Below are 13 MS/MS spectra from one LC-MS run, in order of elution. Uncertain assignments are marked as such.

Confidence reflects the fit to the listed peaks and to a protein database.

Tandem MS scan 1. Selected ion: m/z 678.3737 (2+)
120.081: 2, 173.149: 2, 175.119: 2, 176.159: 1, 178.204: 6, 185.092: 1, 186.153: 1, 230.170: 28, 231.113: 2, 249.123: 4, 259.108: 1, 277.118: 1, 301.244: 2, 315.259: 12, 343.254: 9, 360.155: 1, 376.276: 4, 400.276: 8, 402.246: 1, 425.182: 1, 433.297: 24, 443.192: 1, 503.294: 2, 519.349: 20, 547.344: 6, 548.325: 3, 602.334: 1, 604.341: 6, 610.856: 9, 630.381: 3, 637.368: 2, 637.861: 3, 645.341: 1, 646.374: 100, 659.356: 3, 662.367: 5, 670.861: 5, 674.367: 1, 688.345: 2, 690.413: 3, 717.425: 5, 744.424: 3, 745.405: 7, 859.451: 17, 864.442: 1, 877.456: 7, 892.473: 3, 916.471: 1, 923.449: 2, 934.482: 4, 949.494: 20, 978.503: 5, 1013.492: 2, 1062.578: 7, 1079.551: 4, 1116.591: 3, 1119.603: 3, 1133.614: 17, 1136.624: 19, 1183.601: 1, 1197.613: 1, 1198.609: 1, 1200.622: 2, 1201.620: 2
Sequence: [TMT6plex]-IGFM[Oxidation]NN[Deamidated]GK[TMT6plex] (99%)
Elemental formula: C54[13C]8H100N12[15N]2O17S
Matched intensity: 65%
Backbone bonds with an ion: 7 of 7
Taxon: Mus musculus
Observed mass: 1354.733 Da
Marked peaks:
Imm-F: 120.081
cleaved tag: 230.170
a1: 315.259
b1: 343.254
y1: 376.276
b2: 400.276
y2: 433.297
a3: 519.349
b3: 547.344
y3: 548.325
b4-CH4SO: 630.381
y4-NH3: 645.341
precursor-CH4SO++: 646.374
y4: 662.367
b5-CH4SO: 744.424
y5-CH4SO: 745.405
b6-CH4SO: 859.451
y6-CH4SO: 892.473
b7-CH4SO: 916.471
b6: 923.449
y7-CH4SO: 949.494
y7: 1013.492

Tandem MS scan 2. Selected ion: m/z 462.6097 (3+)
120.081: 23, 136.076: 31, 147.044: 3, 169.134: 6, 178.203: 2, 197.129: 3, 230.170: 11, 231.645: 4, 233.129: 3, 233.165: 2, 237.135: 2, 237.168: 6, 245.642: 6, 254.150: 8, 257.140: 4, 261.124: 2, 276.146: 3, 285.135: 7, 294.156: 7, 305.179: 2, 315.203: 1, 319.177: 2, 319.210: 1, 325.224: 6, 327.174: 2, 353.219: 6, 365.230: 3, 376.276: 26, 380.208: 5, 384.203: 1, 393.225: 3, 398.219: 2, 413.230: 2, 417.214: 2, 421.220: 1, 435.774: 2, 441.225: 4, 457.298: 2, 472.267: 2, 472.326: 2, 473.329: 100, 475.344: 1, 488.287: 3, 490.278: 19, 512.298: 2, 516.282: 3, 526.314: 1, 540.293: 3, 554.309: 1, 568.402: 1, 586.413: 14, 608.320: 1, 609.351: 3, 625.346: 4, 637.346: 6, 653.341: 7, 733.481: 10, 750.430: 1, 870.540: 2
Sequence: YPVGVHFLPK[TMT6plex] (99%)
Elemental formula: C66[13C]4H105N14[15N]O14
Matched intensity: 84%
Backbone bonds with an ion: 7 of 9
Observed mass: 1384.807 Da
Marked peaks:
Imm-F: 120.081
Imm-Y: 136.076
int(PV-CO): 169.134
int(PV): 197.129
cleaved tag: 230.170
a2: 233.129
int(VH): 237.135
y2++: 237.168
int(PVG): 254.150
int(HF-CO): 257.140
b2: 261.124
int(HF): 285.135
int(GVH): 294.156
b6++: 327.174
int(PVGV): 353.219
y1: 376.276
int(VHF): 384.203
int(VGVH): 393.225
int(HFL): 398.219
b4: 417.214
y5++: 435.774
int(GVHF): 441.225
y2: 473.329
a5: 488.287
int(PVGVH): 490.278
b5: 516.282
y3-H2O: 568.402
y3: 586.413
a6: 625.346
int(PVGVHF): 637.346
b6: 653.341
y4: 733.481
y5: 870.540

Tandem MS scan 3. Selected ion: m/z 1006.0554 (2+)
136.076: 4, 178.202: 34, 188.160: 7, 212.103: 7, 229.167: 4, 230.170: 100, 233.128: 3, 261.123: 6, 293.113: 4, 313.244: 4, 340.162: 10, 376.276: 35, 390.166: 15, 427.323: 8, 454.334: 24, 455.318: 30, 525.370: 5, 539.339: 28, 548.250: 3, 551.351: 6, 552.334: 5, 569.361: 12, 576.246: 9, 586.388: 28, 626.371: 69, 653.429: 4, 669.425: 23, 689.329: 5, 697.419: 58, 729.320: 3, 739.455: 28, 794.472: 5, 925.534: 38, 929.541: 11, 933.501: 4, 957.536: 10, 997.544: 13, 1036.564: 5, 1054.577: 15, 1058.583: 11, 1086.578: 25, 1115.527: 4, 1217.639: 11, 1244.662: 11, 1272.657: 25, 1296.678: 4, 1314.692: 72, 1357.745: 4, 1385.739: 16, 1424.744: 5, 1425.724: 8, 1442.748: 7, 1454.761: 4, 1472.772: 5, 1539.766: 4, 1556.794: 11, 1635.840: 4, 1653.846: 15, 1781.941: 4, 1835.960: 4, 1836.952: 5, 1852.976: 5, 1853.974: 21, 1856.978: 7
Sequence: K[TMT6plex]PNQPYEWISYK[TMT6plex] (99%)
Elemental formula: C90[13C]8H145N19[15N]2O24
Matched intensity: 83%
Backbone bonds with an ion: 11 of 11
Taxon: Mus musculus
Observed mass: 2010.096 Da
Marked peaks:
Imm-Y: 136.076
int(PN): 212.103
cleaved tag: 230.170
int(PY-CO): 233.128
int(PY): 261.123
int(YE): 293.113
int(PNQ): 340.162
y1: 376.276
int(PYE): 390.166
a2: 427.323
b2: 455.318
y2: 539.339
b3-H2O: 551.351
b3-NH3: 552.334
b3: 569.361
int(PYEW): 576.246
y3: 626.371
a4: 669.425
int(PYEWI): 689.329
b4: 697.419
int(PNQPYE): 729.320
y4: 739.455
b5: 794.472
y5: 925.534
a6: 929.541
b6: 957.536
precursor-NH3++: 997.544
y6-H2O: 1036.564
y6: 1054.577
a7: 1058.583
b7: 1086.578
y7: 1217.639
a8: 1244.662
b8: 1272.657
y8-H2O: 1296.678
y8: 1314.692
a9: 1357.745
b9: 1385.739
y9-H2O: 1424.744
y9-NH3: 1425.724
y9: 1442.748
b10-H2O: 1454.761
b10: 1472.772
y10-NH3: 1539.766
y10: 1556.794
b11: 1635.840
y11: 1653.846

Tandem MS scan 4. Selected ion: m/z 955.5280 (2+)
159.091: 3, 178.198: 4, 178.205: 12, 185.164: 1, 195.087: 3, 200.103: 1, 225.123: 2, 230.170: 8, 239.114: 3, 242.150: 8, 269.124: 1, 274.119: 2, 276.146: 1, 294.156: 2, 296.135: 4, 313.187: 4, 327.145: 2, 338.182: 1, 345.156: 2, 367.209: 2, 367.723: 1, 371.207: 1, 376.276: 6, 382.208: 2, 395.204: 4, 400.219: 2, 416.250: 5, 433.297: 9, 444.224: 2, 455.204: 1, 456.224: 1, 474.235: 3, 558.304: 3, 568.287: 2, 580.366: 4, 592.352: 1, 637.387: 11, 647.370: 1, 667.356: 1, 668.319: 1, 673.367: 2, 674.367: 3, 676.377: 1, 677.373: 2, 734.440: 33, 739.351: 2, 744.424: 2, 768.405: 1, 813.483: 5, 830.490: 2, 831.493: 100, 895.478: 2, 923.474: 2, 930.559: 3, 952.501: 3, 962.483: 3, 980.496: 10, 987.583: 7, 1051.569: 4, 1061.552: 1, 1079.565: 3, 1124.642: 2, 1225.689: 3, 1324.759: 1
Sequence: LQASWVTHGVPPGFGK[TMT6plex] (99%)
Elemental formula: C87[13C]4H137N22[15N]O22
Matched intensity: 83%
Backbone bonds with an ion: 14 of 15
Taxon: Mus musculus
Observed mass: 1909.041 Da
Marked peaks:
Imm-W: 159.091
int(HG): 195.087
int(QA): 200.103
b2-NH3: 225.123
cleaved tag: 230.170
int(TH): 239.114
b2: 242.150
int(SW): 274.119
int(HGV): 294.156
int(THG): 296.135
b3: 313.187
int(ASW-H2O): 327.145
int(VTH): 338.182
int(ASW): 345.156
y1: 376.276
b4-H2O: 382.208
int(VTHG): 395.204
b4: 400.219
y2: 433.297
int(ASWV): 444.224
int(PPGFG): 456.224
int(SWVT): 474.235
b5-H2O: 568.287
y3: 580.366
y4: 637.387
b6-H2O: 667.356
y5: 734.440
b7-H2O: 768.405
y6: 831.493
a8: 895.478
b8: 923.474
y7: 930.559
a9: 952.501
b9-H2O: 962.483
b9: 980.496
y8: 987.583
a10: 1051.569
b10-H2O: 1061.552
b10: 1079.565
y9: 1124.642
y10: 1225.689
y11: 1324.759

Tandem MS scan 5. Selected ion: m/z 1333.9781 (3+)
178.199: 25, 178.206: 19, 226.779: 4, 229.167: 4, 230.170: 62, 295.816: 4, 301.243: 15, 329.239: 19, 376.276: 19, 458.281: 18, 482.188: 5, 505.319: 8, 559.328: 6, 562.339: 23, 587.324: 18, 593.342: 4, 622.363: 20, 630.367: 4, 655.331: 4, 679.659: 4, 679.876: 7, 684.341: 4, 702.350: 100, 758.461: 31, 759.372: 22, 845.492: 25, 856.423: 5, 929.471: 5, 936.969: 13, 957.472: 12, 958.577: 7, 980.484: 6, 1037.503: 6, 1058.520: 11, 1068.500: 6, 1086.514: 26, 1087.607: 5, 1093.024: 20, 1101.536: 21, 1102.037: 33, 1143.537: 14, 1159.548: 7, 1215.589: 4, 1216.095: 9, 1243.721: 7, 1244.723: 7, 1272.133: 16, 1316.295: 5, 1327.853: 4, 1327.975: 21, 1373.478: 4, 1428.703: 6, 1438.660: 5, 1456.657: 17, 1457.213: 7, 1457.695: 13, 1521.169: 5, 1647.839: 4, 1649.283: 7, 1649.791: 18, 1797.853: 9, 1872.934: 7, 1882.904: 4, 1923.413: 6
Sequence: [TMT6plex]-VEEDGPTEGPTDILDQNSPQC[Carbamidomethyl]EDREISPVGEK[TMT6plex] at M+1 (99%)
Elemental formula: C161[13C]8H270N42[15N]2O65S
Matched intensity: 85%
Backbone bonds with an ion: 23 of 31
Taxon: Mus musculus
Observed mass: 3998.912 Da (M+1 peak)
Marked peaks:
cleaved tag: 230.170
a1: 301.243
b1: 329.239
y1: 376.276
b2: 458.281
y2: 505.319
a3: 559.328
y3: 562.339
b3: 587.324
y9++: 622.363
int(PTDILD): 655.331
y10++: 679.876
b4-H2O: 684.341
b4: 702.350
y5: 758.461
b5: 759.372
y6: 845.492
b6: 856.423
a7: 929.471
y14++: 936.969
b7: 957.472
y7: 958.577
y15++: 980.484
y16++: 1037.503
a8: 1058.520
b8-H2O: 1068.500
b8: 1086.514
y17-NH3++: 1093.024
y17++: 1101.536
y17++ 13C: 1102.037
b9: 1143.537
y19++: 1215.589
y19++ 13C: 1216.095
y9: 1243.721
y9 13C: 1244.723
y20++: 1272.133
precursor-NH3+++: 1327.975
y23++: 1428.703
b12-H2O: 1438.660
b12: 1456.657
y24++: 1457.213
b25++: 1521.169
y28++: 1649.283
y28++ 13C: 1649.791
b15: 1797.853
y14: 1872.934

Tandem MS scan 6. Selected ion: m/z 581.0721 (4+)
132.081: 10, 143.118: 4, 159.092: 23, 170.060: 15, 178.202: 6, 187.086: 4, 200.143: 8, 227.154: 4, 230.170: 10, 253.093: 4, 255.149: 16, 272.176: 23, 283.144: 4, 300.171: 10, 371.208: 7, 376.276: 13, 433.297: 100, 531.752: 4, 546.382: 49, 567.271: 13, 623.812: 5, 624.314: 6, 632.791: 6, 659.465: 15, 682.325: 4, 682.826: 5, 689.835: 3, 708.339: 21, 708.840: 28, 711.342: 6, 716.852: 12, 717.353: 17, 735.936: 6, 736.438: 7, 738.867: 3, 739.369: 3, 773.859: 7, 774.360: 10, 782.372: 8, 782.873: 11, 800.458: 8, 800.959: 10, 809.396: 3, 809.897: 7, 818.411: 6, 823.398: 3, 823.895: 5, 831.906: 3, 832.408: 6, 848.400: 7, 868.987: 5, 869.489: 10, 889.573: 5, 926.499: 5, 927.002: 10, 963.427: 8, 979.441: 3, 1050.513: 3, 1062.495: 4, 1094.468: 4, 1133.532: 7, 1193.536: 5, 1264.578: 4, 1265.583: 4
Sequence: WLAVDHENVRPDMVLLGK[TMT6plex] (99%)
Elemental formula: C102[13C]4H170N27[15N]O28S
Matched intensity: 67%
Backbone bonds with an ion: 12 of 17
Taxon: Mus musculus
Observed mass: 2320.259 Da
Marked peaks:
Imm-W: 159.092
cleaved tag: 230.170
int(DH): 253.093
a2: 272.176
b2: 300.171
b3: 371.208
y1: 376.276
y2: 433.297
y3: 546.382
y4: 659.465
b12-NH3++: 708.339
b12-NH3++ 13C: 708.840
b12++: 716.852
b12++ 13C: 717.353
y11++: 735.936
y11++ 13C: 736.438
b13-NH3++: 773.859
b13-NH3++ 13C: 774.360
b13++: 782.372
b13++ 13C: 782.873
y12++: 800.458
y12++ 13C: 800.959
b14-NH3++: 823.398
b14-NH3++ 13C: 823.895
b14++: 831.906
y13++: 868.987
y6: 889.573
y14++: 926.499
y14++ 13C: 927.002

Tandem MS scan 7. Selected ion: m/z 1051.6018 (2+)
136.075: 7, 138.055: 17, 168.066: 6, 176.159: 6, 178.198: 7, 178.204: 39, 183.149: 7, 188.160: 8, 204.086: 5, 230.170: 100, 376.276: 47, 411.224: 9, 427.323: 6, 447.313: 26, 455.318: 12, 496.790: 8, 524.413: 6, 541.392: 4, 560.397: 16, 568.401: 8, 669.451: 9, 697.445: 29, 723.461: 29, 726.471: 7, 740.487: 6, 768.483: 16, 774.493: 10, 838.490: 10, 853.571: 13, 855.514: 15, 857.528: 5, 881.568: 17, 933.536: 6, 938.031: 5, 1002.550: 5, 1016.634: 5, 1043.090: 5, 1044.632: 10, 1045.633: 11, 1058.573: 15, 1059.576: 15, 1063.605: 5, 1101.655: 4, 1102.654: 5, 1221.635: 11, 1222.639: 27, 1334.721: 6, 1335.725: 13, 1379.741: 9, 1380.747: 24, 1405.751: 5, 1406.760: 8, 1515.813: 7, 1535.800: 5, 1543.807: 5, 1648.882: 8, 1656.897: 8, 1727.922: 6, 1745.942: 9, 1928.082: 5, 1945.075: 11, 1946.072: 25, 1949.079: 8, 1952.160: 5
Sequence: K[TMT6plex]PLEALYGYDYLAK[TMT6plex] (98%)
Elemental formula: C95[13C]8H158N18[15N]2O26
Matched intensity: 59%
Backbone bonds with an ion: 12 of 13
Taxon: Mus musculus
Observed mass: 2101.189 Da
Marked peaks:
Imm-Y: 136.075
cleaved tag: 230.170
y1: 376.276
int(PLEA): 411.224
a2: 427.323
y2: 447.313
b2: 455.318
y3: 560.397
b3: 568.401
a4: 669.451
b4: 697.445
y4: 723.461
a5: 740.487
b5: 768.483
y5: 838.490
a6: 853.571
b6: 881.568
a7: 1016.634
precursor-NH3++: 1043.090
b7: 1044.632
b7 13C: 1045.633
y7: 1058.573
y7 13C: 1059.576
b8: 1101.655
b8 13C: 1102.654
y8: 1221.635
y9: 1334.721
b10: 1379.741
y10: 1405.751
y10 13C: 1406.760
y13-NH3: 1727.922

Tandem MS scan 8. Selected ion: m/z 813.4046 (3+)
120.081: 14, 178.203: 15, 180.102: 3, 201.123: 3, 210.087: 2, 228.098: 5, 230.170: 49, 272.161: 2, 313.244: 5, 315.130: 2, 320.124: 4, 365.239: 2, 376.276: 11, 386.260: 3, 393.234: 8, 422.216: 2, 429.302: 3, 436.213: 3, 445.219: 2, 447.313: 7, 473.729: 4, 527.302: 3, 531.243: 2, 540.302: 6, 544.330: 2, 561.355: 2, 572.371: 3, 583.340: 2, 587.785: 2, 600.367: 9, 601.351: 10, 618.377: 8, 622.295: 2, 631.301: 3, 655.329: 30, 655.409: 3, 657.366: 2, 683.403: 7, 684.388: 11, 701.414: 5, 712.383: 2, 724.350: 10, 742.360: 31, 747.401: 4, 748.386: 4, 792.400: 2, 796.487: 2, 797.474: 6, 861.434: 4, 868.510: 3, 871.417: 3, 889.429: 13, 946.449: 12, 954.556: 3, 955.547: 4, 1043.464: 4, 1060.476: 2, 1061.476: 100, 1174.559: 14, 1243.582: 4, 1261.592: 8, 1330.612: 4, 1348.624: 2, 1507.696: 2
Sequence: unknown
Observed mass: 2437.192 Da

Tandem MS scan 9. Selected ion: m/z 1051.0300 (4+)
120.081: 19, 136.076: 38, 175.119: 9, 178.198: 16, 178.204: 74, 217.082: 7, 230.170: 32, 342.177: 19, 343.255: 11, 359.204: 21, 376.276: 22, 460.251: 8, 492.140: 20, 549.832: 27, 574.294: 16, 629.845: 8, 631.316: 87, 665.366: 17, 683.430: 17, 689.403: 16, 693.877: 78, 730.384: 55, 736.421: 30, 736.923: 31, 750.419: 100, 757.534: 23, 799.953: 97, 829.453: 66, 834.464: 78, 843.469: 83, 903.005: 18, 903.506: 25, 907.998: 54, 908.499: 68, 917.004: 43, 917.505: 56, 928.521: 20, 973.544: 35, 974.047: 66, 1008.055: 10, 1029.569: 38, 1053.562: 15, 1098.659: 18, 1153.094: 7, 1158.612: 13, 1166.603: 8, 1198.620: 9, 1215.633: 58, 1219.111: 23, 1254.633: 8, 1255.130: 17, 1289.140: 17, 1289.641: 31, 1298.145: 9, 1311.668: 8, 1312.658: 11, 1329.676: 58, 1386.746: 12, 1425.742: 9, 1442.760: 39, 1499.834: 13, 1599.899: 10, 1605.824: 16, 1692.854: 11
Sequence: [TMT6plex]-LGK[TMT6plex]PEDC[Carbamidomethyl]AGIVSFLC[Carbamidomethyl]SEDASYINGETVVVGGGTPSR at M+1 (99%)
Elemental formula: C175[13C]8H293N45[15N]2O61S2
Matched intensity: 86%
Backbone bonds with an ion: 28 of 35
Taxon: Mus musculus
Observed mass: 4200.091 Da (M+1 peak)
Marked peaks:
Imm-F: 120.081
Imm-Y: 136.076
y1: 175.119
int(SE): 217.082
cleaved tag: 230.170
y3-NH3: 342.177
b1: 343.255
y3: 359.204
y4: 460.251
int(C[Carbamidomethyl]SED): 492.140
b6++: 549.832
y6: 574.294
b7++: 629.845
y7: 631.316
b8++: 665.366
b9++: 693.877
y8: 730.384
b10++: 750.419
b3: 757.534
b11++: 799.953
y9: 829.453
b12-H2O++: 834.464
b12++: 843.469
b13-H2O++: 907.998
b13-H2O++ 13C: 908.499
b13++: 917.004
b13++ 13C: 917.505
y10: 928.521
b14++: 973.544
b14++ 13C: 974.047
y11: 1029.569
b15++: 1053.562
b6: 1098.659
b17-NH3++: 1153.094
y12: 1158.612
y13: 1215.633
b18++: 1219.111
b19++: 1254.633
b19++ 13C: 1255.130
b20-H2O++: 1289.140
b20-NH3++: 1289.641
b20++: 1298.145
y14-H2O: 1311.668
y14-NH3: 1312.658
y14: 1329.676
b9: 1386.746
y15-NH3: 1425.742
y15: 1442.760
b10: 1499.834
y16: 1605.824
y17: 1692.854

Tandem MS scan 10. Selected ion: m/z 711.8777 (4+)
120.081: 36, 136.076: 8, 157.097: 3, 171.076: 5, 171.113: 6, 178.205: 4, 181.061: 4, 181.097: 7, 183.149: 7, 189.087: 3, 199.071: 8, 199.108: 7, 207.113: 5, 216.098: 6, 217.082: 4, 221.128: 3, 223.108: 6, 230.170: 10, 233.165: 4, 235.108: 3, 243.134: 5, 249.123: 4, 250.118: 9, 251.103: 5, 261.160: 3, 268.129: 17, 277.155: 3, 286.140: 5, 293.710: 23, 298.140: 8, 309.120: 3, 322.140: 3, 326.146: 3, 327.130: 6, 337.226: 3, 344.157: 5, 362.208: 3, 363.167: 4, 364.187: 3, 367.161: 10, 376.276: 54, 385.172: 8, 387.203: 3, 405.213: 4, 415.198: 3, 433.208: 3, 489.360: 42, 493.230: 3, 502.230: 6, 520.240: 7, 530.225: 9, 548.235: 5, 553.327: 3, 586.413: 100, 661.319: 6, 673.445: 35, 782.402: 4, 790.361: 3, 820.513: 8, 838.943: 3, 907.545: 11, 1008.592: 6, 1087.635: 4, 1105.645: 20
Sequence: ESVSYLESQQNTFLIPTSFSPLK[TMT6plex] (90%)
Elemental formula: C127[13C]4H203N28[15N]O41
Matched intensity: 87%
Backbone bonds with an ion: 9 of 22
Taxon: Mus musculus
Observed mass: 2843.482 Da
Marked peaks:
Imm-F: 120.081
Imm-Y: 136.076
int(PT-CO): 171.113
int(PT-H2O): 181.097
a2: 189.087
b2-H2O: 199.071
int(PT): 199.108
int(SF-CO): 207.113
int(SQ): 216.098
b2: 217.082
int(TF-CO): 221.128
int(SY-CO): 223.108
cleaved tag: 230.170
int(FL-CO): 233.165
int(SF): 235.108
int(LE): 243.134
int(TF): 249.123
int(SY): 251.103
int(FL): 261.160
int(PTS-H2O): 268.129
int(YL): 277.155
int(PTS): 286.140
y3++: 293.710
b3-H2O: 298.140
int(SFS): 322.140
int(SQQ-H2O): 326.146
y4++: 337.226
int(SQQ): 344.157
int(TFL): 362.208
int(NTF): 363.167
int(SYL): 364.187
y1: 376.276
b4-H2O: 385.172
int(PTSF): 433.208
y2: 489.360
int(SYLE): 493.230
int(PTSFS): 520.240
b5-H2O: 548.235
y8++: 553.327
y3: 586.413
b6-H2O: 661.319
y4: 673.445
b7-H2O: 790.361
y5: 820.513
y6: 907.545
y7: 1008.592
y8-H2O: 1087.635
y8: 1105.645

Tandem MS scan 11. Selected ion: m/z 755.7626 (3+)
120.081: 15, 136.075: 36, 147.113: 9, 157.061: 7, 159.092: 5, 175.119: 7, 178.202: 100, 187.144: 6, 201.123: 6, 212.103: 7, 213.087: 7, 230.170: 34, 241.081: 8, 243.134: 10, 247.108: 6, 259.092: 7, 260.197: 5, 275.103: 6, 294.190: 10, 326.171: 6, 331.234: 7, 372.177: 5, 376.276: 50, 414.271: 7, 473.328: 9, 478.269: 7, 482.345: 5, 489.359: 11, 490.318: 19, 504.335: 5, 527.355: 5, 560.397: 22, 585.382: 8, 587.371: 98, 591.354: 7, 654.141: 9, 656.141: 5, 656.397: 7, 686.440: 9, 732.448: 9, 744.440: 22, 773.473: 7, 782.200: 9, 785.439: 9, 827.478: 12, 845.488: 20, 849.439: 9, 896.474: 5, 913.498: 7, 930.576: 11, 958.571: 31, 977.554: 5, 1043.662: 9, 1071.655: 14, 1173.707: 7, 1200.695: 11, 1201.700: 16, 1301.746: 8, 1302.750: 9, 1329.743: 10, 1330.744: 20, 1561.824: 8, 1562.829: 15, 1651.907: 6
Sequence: RIVLFDTLLEEYSVPNK[TMT6plex] (99%)
Elemental formula: C102[13C]4H170N23[15N]O30
Matched intensity: 59%
Backbone bonds with an ion: 12 of 16
Taxon: Mus musculus
Observed mass: 2264.266 Da
Marked peaks:
Imm-F: 120.081
Imm-Y: 136.075
int(PN): 212.103
cleaved tag: 230.170
int(EE-H2O): 241.081
int(LE): 243.134
int(EE): 259.092
y3++: 294.190
int(LEE): 372.177
y1: 376.276
b4: 482.345
y2: 490.318
y3: 587.371
y4: 686.440
b6: 744.440
y5: 773.473
b7-H2O: 827.478
b7: 845.488
a8: 930.576
b8: 958.571
a9: 1043.662
b9: 1071.655
b10: 1200.695
b10 13C: 1201.700
a11: 1301.746
a11 13C: 1302.750
b11: 1329.743
b13-H2O: 1561.824
b13-H2O 13C: 1562.829

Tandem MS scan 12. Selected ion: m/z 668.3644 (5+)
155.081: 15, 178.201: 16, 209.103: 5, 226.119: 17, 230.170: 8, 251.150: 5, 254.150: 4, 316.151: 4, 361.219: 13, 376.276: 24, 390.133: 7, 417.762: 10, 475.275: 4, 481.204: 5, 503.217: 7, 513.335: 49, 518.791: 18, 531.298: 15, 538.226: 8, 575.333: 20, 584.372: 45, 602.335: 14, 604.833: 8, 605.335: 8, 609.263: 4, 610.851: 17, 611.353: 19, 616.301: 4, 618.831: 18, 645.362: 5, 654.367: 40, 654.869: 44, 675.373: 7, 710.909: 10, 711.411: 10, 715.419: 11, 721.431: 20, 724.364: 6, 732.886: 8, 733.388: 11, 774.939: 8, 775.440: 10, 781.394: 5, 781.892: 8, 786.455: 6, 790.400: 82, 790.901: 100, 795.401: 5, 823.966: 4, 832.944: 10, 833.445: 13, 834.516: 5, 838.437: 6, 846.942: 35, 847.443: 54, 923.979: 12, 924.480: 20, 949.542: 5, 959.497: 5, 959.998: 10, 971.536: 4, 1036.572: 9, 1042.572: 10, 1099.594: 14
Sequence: unidentified
Observed mass: 3336.786 Da

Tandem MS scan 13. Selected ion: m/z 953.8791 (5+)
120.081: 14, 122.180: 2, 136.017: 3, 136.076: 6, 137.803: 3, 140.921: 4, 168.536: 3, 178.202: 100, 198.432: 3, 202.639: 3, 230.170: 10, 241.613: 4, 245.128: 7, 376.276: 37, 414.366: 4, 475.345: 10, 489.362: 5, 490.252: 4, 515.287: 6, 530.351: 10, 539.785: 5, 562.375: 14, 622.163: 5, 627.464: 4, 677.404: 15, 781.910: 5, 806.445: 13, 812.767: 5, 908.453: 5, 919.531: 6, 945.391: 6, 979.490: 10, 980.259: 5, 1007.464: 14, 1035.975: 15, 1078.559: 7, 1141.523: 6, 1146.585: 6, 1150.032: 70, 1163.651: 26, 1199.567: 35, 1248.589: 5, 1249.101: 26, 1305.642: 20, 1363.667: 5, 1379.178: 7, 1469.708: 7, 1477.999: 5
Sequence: [TMT6plex]-EFTETAAVFEDGSREDGIDVVIFATGYSFAFPFLEDSVK[TMT6plex] at M+1 (90%)
Elemental formula: C214[13C]8H325N45[15N]2O69
Matched intensity: 64%
Backbone bonds with an ion: 18 of 38
Taxon: Mus musculus
Observed mass: 4764.359 Da (M+1 peak)
Marked peaks:
Imm-F: 120.081
Imm-Y: 136.076
cleaved tag: 230.170
int(FP): 245.128
y1: 376.276
y2: 475.345
y3: 562.375
y4: 677.404
y5: 806.445
b6: 908.453
y6: 919.531
b7: 979.490
b16++: 1007.464
b17++: 1035.975
b8: 1078.559
b19-NH3++: 1141.523
b19++: 1150.032
y8: 1163.651
b20++: 1199.567
b21++: 1249.101
b22++: 1305.642
b23++: 1379.178
b11: 1469.708

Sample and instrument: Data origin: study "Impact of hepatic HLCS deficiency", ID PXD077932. The biological material was derived from Mus musculus. Sample conditions: run type: fraction series; material: liver; genotype: Hlcs floxed; time: 24 h fasted; tmt mix: eGFP-injected control and iCre-injected Hlcs liver knockout; fraction: 7. Protease for the digest: trypsin. The measurements used Orbitrap Fusion Lumos as the mass spectrometer and HCD for fragmentation.